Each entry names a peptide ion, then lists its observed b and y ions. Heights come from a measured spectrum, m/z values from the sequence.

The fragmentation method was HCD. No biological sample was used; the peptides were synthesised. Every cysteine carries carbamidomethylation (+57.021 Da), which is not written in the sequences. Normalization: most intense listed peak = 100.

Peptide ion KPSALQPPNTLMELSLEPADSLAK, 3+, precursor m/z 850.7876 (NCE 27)
147.113/5% y1
218.150/5% y2
226.155/3% b2
313.187/2% b3
351.195/2% y7^2
418.266/11% y4
497.308/5% b5
517.785/13% b10^2
533.293/3% y5
574.327/14% b11^2
625.367/50% b6
639.847/14% b12^2
701.383/100% y7
704.369/26% b13^2
760.911/12% b14^2
804.427/12% b15^2
830.425/54% y8
860.969/4% b16^2
925.490/6% b17^2
943.509/37% y9
963.498/16% y18^2
1009.535/2% b19^2
1027.527/2% y19^2
1030.542/55% y10
1034.563/5% b10
1143.626/20% y11
1147.647/16% b11
1211.630/3% y23^2
1272.668/11% y12
1278.688/5% b12
1403.709/6% y13
1407.730/7% b13

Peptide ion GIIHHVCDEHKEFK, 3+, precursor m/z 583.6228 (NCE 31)
147.113/34% y1
171.113/26% b2
284.197/4% b3
294.181/62% y2
344.692/17% y5^2
409.211/19% b7^2
421.256/19% b4
423.224/15% y3
466.724/12% b8^2
531.245/3% b9^2
546.743/12% y8^2
551.319/20% y4
558.315/16% b5
596.277/17% y9^2
599.775/8% b10^2
657.383/12% b6
663.822/21% b11^2
664.806/100% y10^2
688.378/16% y5
728.344/42% b12^2
733.336/82% y11^2
789.878/58% y12^2
801.878/15% b13^2
817.420/7% y6
932.447/31% y7
1061.483/11% b9
1092.478/18% y8
1191.546/15% y9
1328.605/8% y10

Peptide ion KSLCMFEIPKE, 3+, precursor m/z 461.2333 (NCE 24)
148.060/7% y1
187.108/5% y3^2
243.650/4% y4^2
245.128/3% b4^2
276.155/8% y2
310.648/2% b5^2
329.218/3% b3
373.208/100% y3
381.705/8% y6^2
384.183/3% b6^2
447.225/1% y7^2
448.704/4% b7^2
486.292/30% y4
489.249/41% b4
527.241/1% y8^2
615.335/39% y5
620.289/54% b5
762.403/15% y6
767.358/11% b6
896.400/20% b7

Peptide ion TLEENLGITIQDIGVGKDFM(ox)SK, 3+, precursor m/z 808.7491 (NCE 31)
147.113/5% y1
215.139/100% b2
234.145/13% y2
344.182/31% b3
381.180/9% y3
473.224/13% b4
492.745/4% y9^2
528.249/17% y4
549.287/14% y10^2
587.267/4% b5
606.800/3% y11^2
643.276/17% y5
670.829/17% y12^2
700.351/13% b6
727.371/23% y13^2
757.373/4% b7
771.371/8% y6
777.895/55% y14^2
828.392/54% y7
834.437/22% y15^2
862.948/88% y16^2
919.490/25% y17^2
927.460/14% y8
976.512/17% y18^2
984.482/74% y9
1041.033/13% y19^2
1097.566/43% y10
1105.554/21% y20^2
1212.593/34% y11
1340.651/26% y12
1453.736/9% y13
1554.783/22% y14

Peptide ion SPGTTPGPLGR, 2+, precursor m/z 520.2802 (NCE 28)
185.092/11% b2
232.140/1% y2
242.114/10% b3
298.679/7% y6^2
343.161/10% b4
349.203/4% y7^2
444.209/12% b5
476.764/31% y10^2
499.299/4% y5
596.352/100% y6
697.399/27% y7
798.447/11% y8
855.468/27% y9

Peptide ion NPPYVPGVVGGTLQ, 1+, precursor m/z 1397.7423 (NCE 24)
571.287/9% b5
574.320/2% y6
824.430/12% b8
827.462/100% y9
923.499/17% b9
926.531/9% y10
980.520/3% b10
1037.542/2% b11
1138.589/5% b12
1186.647/23% y12
1251.673/14% b13
1283.699/39% y13